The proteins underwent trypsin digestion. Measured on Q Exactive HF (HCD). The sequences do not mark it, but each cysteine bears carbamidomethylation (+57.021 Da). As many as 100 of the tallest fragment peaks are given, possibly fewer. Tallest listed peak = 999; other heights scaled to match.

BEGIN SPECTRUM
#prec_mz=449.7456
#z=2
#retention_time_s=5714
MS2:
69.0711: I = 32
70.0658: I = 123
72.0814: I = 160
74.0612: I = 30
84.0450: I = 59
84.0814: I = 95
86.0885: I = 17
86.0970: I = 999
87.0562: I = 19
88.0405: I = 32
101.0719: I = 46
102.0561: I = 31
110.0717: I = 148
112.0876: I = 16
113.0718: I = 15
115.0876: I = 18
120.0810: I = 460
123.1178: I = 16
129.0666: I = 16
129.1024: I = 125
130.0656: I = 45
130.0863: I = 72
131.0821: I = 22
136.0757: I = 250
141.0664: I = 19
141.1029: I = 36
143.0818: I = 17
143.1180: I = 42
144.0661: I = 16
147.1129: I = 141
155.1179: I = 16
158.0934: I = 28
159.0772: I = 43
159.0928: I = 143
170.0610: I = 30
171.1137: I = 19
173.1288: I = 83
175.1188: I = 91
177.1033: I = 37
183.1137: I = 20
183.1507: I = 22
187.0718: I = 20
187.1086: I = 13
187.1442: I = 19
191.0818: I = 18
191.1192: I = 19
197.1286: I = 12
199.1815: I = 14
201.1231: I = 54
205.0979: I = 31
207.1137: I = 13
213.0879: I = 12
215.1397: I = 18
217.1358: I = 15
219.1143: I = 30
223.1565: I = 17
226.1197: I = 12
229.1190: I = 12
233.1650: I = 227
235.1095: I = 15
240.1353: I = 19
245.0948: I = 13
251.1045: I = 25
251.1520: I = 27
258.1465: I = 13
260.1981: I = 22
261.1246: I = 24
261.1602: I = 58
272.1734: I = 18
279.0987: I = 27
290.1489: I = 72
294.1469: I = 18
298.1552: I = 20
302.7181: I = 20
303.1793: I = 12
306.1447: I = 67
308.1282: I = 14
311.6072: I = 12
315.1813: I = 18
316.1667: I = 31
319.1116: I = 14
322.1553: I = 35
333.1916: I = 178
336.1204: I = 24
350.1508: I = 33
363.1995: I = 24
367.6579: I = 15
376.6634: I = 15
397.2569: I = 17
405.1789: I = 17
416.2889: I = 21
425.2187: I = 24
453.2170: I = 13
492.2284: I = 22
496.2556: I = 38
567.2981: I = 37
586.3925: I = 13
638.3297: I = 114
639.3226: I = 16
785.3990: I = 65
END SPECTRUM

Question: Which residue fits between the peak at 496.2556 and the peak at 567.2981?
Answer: The difference is 71.0425, which corresponds to alanine (A), residue mass 71.0371.

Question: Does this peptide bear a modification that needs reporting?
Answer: Negative.

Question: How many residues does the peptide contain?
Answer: Its length is 7 residues.

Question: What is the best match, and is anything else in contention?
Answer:
1. IFAAYWK (prob. 0.99)

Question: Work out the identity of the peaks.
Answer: 84.0814 imm(K-NH3); 86.0970 imm(L/I); 115.0876 int(AA-CO); 120.0810 imm(F); 129.1024 y1-H2O; 130.0863 y1-NH3; 136.0757 imm(Y); 143.0818 int(AA); 147.1129 y1; 159.0928 imm(W); 191.1192 int(FA-CO); 207.1137 int(AY-CO); 219.1143 int(FA); 233.1650 a2; 235.1095 int(AY); 261.1602 b2; 290.1489 int(FAA); 306.1447 int(AAY); 315.1813 y2-H2O; 316.1667 y2-NH3; 322.1553 int(YW-CO); 333.1916 y2; 350.1508 int(YW); 453.2170 int(FAAY); 496.2556 y3; 567.2981 y4; 638.3297 y5; 785.3990 y6

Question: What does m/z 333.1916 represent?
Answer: The ion y2 accounts for m/z 333.1916: the last 2 residues (WK), charge 1+.

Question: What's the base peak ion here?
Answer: What appears at m/z 86.0970 is imm(L/I), namely the immonium ion of leucine or isoleucine.

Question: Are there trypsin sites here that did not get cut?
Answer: It has none.

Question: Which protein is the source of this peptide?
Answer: Probable phospholipase D F09G2.8 (F09G2.8, O17405, Caenorhabditis elegans), residues 323 to 329.